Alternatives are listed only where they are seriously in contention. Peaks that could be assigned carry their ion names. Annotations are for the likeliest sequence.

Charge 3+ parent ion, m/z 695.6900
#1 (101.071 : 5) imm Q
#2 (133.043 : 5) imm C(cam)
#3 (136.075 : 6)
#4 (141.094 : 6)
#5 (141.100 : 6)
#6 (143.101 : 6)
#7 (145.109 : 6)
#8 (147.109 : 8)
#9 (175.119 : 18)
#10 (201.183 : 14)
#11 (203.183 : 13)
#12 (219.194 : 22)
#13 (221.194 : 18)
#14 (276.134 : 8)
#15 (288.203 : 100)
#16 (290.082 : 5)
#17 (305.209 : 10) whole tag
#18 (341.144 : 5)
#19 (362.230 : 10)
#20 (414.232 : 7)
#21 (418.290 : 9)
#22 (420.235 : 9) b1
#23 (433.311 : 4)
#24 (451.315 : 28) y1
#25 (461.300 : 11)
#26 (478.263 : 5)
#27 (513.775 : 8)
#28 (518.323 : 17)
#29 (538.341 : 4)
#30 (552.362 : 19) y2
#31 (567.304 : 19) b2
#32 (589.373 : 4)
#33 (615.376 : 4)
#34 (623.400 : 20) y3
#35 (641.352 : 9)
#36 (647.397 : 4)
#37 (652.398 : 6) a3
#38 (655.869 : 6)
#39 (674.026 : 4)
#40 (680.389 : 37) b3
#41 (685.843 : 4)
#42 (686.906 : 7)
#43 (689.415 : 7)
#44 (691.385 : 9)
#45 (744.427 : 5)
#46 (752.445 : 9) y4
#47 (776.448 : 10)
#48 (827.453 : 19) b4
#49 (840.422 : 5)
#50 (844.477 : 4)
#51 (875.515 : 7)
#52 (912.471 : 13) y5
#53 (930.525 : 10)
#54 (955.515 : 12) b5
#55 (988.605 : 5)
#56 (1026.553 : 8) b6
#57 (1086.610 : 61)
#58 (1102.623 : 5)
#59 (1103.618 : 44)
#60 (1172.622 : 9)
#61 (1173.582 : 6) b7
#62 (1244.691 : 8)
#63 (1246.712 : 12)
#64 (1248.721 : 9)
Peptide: [+304.2054]-DFIFQAM[+15.9949]C[+57.0215]EATK[+304.2054]
Reliability: firm, 99%
Chemical formula: C78[13C]14H145N21[15N]2O27S2 | Monoisotopic mass: 2084.0532 Da | Precursor error: -2.4 ppm | Share of listed intensity explained: 28% | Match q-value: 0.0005 | Source protein: Importin N-terminal domain-containing protein (PHATRDRAFT_29967, B7G8T5) | Organism: Phaeodactylum tricornutum | Neutral mass: 2084.048 Da | Stretches of unproven order: none

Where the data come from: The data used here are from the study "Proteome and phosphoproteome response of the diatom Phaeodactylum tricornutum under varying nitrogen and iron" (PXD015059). The material is from Phaeodactylum tricornutum. Recorded for this sample: material: cells. Digested with trypsin. Data were collected on LTQ Orbitrap Velos.